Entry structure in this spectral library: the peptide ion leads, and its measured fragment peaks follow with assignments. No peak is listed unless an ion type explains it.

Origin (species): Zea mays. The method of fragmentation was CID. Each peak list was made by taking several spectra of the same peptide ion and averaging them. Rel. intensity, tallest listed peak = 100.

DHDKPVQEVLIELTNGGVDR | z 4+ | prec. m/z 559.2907
290.137 (8) y2
368.112 (14) b3
446.228 (11) y4
475.216 (23) b8++
503.247 (74) y5
524.751 (37) b9++
525.257 (37) b9++ iso1
581.290 (65) b10++
600.266 (35) y6-NH3
617.293 (100) y6
637.831 (17) b11++
692.327 (20) b6
700.338 (10) y7-H2O
701.313 (41) y7-NH3
702.352 (21) b12++
718.337 (72) y7
803.344 (10) b7-NH3
814.401 (14) y8-NH3
820.374 (15) b7
821.431 (16) y15++
831.419 (14) y8
949.427 (12) b8
1048.500 (22) b9
1161.584 (14) b10
Certainty: near certain, 99%

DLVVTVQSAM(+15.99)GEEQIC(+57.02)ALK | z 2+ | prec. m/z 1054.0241
328.180 (34) b3
427.249 (37) b4
428.246 (21) int(VTVQ)
491.257 (46) y4
510.285 (38) b5-H2O
528.295 (46) b5
604.340 (28) y5
609.352 (100) b6-H2O
627.361 (47) b6
740.835 (15) y13++
755.417 (32) b7
824.440 (16) b8-H2O
840.888 (30) y15++
842.449 (28) b8
861.437 (24) y7
890.419 (21) y16++
895.481 (19) b9-H2O
1045.502 (26) prec-NH3++
1047.498 (34) y9
1194.536 (18) y10
1195.539 (20) y10 iso1
1265.565 (14) y11
1352.609 (30) y12
Certainty: near certain, 99%

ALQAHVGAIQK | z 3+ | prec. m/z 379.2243
228.131 (17) int(VGA)
258.141 (54) y2-NH3
275.167 (35) y2
308.169 (27) int(AHV)
337.160 (100) int(QAH)
366.192 (11) b8-NH3++
412.240 (37) y8++
450.240 (25) int(LQAH)
459.288 (17) y4
476.268 (45) y9++
499.285 (23) y5-NH3
516.309 (66) y5
615.377 (58) y6
659.360 (35) b7-H2O
660.338 (25) b7-NH3
752.438 (41) y7
823.472 (21) y8
Certainty: near certain, 99%